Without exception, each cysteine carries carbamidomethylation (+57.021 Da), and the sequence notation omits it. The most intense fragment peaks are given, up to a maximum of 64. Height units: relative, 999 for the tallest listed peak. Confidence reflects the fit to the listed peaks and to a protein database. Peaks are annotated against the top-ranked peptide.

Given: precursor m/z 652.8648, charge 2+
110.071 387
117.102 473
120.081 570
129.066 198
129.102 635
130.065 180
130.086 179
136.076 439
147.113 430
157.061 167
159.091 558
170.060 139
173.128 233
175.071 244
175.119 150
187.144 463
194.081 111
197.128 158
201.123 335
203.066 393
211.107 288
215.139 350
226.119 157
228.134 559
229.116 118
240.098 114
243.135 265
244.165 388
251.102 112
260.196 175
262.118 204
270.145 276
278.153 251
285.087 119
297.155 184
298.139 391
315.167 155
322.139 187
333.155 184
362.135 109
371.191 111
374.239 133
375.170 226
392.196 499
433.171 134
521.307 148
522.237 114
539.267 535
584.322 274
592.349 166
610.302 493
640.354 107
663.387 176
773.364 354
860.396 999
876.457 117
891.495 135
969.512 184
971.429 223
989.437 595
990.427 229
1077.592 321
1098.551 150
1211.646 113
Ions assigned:
- y(2) +KI, 260.196
- y(3) +N, 374.239
- y(4) +F, 521.307
- y(5) +A, 592.349
- y(6) +A, 663.387
- y(8) +DI, 891.495
- y(10) +SV, 1077.592
- b(2) +VQ, 228.134
- b(3) +S, 315.167
- b(2)-NH3, 211.107
- b(3)-H2O, 297.155
- b(3)-NH3, 298.139
- immonium F, 120.081
Call: VQSVDIAAFNKI
Probability correct: 0.99
Mods: none
Mass error: +1.1 ppm
Matched intensity: 19%
Protein: Elongation factor 1-delta (Eef1d, A0A0R4J1E2)
Position in protein: 649-660
Protein's organism: Mus musculus

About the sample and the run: The biological source of the sample is Mus musculus. Proteins were subjected to digestion with trypsin. Instrument used: Orbitrap Exploris 480. Fragmentation used: HCD.